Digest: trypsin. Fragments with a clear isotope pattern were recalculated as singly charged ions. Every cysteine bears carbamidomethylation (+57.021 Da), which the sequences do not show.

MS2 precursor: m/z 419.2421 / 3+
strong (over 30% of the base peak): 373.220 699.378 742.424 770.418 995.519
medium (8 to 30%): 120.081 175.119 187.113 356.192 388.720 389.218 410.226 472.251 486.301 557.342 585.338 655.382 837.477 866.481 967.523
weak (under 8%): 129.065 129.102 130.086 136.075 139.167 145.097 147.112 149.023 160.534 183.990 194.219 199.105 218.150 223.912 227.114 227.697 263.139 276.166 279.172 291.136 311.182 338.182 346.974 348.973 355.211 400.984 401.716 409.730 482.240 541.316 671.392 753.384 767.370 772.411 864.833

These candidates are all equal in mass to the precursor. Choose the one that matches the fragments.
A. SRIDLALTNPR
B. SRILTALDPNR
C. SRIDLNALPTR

C, peptide SRIDLNALPTR. Matching the b and y ions to the spectrum gives 4 for A, 1 for B and 12 for C.

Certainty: near certain
Marked peaks: 175.119 (y1), 276.166 (y2), 373.220 (y3), 187.113 (y3++), 486.301 (y4), 557.342 (y5), 279.172 (y5++), 671.392 (y6), 472.251 (b4), 585.338 (b5), 699.378 (b6), 770.418 (b7), 355.211 (y3-H2O), 356.192 (y3-NH3), 227.114 (b2-NH3), 753.384 (b7-NH3), 866.481 (b8-NH3), 742.424 (a7)